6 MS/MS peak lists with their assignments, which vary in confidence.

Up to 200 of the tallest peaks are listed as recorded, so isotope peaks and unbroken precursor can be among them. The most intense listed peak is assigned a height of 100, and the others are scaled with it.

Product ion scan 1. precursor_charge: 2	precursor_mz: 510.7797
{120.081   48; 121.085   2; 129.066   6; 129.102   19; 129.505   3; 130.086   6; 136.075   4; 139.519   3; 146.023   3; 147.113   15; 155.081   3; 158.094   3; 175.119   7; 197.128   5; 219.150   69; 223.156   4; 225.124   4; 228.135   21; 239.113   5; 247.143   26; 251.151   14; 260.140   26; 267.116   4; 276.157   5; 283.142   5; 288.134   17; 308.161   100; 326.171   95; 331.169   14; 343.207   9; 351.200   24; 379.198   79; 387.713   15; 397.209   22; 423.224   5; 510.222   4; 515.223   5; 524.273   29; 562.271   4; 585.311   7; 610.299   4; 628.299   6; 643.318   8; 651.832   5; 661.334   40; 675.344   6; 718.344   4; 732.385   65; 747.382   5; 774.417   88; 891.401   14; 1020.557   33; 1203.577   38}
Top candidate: none found
Observed mass: 1019.545 Da

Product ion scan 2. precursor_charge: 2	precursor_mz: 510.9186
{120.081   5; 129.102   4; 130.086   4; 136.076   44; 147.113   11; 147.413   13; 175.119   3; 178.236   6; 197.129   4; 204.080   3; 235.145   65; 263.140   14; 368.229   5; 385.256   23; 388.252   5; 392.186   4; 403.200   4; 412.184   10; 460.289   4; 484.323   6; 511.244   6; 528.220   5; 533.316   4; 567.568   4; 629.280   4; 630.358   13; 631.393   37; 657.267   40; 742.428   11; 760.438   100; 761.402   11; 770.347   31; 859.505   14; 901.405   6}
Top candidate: no peptide assigned
Observed mass: 1019.823 Da

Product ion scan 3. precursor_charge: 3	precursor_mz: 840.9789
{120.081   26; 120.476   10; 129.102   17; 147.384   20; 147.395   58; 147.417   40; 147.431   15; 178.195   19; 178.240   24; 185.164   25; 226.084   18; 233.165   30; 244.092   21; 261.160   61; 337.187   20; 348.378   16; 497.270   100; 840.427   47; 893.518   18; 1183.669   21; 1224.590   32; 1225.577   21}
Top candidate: not identified
Observed mass: 2519.915 Da

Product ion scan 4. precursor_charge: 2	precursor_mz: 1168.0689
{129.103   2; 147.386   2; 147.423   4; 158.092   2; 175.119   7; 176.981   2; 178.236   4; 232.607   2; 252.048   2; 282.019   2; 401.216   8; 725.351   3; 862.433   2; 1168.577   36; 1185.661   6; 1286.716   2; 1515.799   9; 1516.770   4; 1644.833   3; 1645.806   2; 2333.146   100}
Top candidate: no peptide assigned
Observed mass: 2334.123 Da

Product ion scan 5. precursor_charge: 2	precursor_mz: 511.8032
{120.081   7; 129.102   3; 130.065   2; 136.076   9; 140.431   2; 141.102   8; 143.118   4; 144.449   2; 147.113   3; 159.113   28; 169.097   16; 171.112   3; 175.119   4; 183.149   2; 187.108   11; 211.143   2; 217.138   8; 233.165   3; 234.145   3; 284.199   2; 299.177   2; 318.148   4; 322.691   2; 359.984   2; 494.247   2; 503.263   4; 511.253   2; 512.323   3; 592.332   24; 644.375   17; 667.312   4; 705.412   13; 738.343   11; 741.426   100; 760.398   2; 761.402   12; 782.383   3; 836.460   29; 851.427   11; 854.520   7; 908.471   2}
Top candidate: APLPPSLATR - 65%
Observed mass: 1021.592 Da
Fragment matches: 175.119: y1, 644.375: y6, 322.691: y6++, 741.426: y7, 854.520: y8, 169.097: b2, 141.102: a2, 183.149: PL-CO internal, 211.143: PL internal

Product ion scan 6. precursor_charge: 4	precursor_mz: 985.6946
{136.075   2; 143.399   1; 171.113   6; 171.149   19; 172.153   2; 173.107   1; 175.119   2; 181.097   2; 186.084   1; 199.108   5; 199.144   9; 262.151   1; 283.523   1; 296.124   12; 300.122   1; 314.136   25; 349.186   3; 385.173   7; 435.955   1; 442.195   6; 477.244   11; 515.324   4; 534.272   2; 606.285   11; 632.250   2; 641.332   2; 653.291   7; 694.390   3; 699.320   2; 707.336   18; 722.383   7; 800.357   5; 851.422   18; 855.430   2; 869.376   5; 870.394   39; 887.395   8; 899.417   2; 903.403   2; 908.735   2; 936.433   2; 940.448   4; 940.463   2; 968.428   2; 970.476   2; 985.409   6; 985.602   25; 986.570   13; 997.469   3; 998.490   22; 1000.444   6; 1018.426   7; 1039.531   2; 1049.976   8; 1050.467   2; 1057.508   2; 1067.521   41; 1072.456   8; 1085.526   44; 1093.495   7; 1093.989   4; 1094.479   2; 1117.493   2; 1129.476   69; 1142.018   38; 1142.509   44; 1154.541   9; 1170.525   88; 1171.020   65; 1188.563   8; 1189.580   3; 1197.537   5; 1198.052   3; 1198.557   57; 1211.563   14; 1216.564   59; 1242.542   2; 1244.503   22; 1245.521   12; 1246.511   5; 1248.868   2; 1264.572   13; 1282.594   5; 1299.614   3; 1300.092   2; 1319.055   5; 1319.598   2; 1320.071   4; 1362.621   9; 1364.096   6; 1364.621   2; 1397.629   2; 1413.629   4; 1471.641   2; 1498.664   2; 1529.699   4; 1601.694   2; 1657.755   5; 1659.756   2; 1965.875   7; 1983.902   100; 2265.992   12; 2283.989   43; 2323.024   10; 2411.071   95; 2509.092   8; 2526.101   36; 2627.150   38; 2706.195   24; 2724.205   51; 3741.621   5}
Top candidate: VVTGLDHEFSMPTDAGPSDIREQNVDGSDYTEQSSR - 99%
Precursor error: -0.2 ppm | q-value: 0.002 | Observed mass: 3938.749 Da
Fragment matches: 175.119: y1, 262.151: y2, 349.186: y3, 477.244: y4, 606.285: y5, 707.336: y6, 870.394: y7, 1072.456: y9, 1129.476: y10, 1244.503: y11, 1983.902: y17, 1049.976: y18++, 1093.495: y19++, 1142.018: y20++, 1170.525: y21++, 2411.071: y22, 2526.101: y23, 2627.150: y24, 2724.205: y25, 1362.621: y25++, 908.735: y25+++, 1471.641: y27++, 3741.621: y34, 199.144: b2, 722.383: b7, 851.422: b8, 998.490: b9, 1085.526: b10, 1216.564: b11, 1529.699: b14, 1657.755: b16, 899.417: b25+++, 1965.875: y17-H2O, 2265.992: y20-NH3, 2323.024: y21-NH3, 1197.537: y22-NH3++, 2509.092: y23-NH3, 2706.195: y25-H2O, 1067.521: b10-H2O, 1198.557: b11-H2O, 1397.629: b26-NH3++, 171.149: a2, 694.390: a7, 171.113: GL internal, 181.097: PT-H2O internal, 199.108: PT internal, 296.124: PTD-H2O internal, 300.122: PSD internal, 314.136: PTD internal, 385.173: PTDA internal, 442.195: PTDAG internal, 136.075: imm. Y, 172.153: a2 isotope, 1093.989: y19++ isotope, 1171.020: y21++ isotope

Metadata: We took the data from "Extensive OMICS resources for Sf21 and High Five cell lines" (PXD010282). Species in the dataset: Spodoptera frugiperda and Trichoplusia ni. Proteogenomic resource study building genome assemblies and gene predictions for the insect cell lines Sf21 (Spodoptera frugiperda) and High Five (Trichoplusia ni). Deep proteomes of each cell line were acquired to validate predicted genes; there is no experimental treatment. Proteins were cut into peptides with trypsin. Multiply charged fragments may be listed at their singly charged m/z, since the data were charge-deconvoluted.